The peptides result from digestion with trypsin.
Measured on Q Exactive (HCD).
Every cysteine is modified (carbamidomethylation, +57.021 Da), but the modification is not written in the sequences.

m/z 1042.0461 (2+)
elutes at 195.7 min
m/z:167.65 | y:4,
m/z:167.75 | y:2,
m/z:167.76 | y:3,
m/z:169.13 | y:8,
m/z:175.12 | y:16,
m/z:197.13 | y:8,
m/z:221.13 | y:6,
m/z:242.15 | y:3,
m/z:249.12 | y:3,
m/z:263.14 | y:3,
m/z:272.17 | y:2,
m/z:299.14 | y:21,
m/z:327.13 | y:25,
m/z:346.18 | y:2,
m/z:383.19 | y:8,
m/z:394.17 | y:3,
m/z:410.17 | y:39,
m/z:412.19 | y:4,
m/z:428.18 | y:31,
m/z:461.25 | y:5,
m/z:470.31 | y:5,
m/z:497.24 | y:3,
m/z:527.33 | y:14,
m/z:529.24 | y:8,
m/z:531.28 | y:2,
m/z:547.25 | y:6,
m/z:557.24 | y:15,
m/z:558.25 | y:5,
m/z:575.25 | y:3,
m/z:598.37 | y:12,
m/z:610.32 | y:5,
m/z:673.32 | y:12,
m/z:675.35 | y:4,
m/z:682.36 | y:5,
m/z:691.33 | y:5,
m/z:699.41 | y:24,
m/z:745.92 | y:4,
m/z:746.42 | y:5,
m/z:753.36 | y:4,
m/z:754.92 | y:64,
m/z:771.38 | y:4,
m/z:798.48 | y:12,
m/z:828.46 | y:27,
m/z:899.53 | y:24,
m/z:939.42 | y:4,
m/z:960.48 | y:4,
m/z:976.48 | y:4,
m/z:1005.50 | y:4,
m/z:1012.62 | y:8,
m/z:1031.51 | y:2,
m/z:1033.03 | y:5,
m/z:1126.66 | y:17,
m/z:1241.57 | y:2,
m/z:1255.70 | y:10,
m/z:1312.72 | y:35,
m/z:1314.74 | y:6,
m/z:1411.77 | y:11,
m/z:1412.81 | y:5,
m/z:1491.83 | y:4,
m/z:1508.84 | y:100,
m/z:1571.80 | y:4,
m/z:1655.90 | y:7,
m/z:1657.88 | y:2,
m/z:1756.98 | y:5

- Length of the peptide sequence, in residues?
  19 residues.

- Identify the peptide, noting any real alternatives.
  {"YYTFPVGENLTVTAGPVVR": 0.99}

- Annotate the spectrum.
  169.13 int. PV-CO
175.12 y1
197.13 int. PV
221.13 int. TF-CO
249.12 int. TF
299.14 a2
327.13 b2
346.18 int. TFP
383.19 int. PVGE
394.17 int. YTF-H2O
410.17 b3-H2O
412.19 int. YTF
428.18 b3
470.31 y4
497.24 int. PVGEN
527.33 y5
547.25 a4
557.24 b4-H2O
575.25 b4
598.37 y6
610.32 int. PVGENL
699.41 y7
745.92 y15-H2O++
746.42 y15-H2O++ isotope
753.36 b6-H2O
754.92 y15++
798.48 y8
828.46 y16++
899.53 y9
939.42 b8-H2O
1012.62 y10
1033.03 precursor-H2O++
1126.66 y11
1255.70 y12
1312.72 y13
1411.77 y14
1508.84 y15
1655.90 y16

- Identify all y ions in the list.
  y1, y4, y5, y6, y7, y8, y9, y10, y11, y12, y13, y14, y15 and y16.

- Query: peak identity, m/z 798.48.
  The peak at m/z 798.48 is the ion y8, which here means the last 8 residues (VTAGPVVR), charge 1+.

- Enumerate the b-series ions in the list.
  b2, b3 and b4.

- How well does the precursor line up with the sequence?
  The calculated value is m/z 1042.0466, and the resulting error is -0.5 ppm.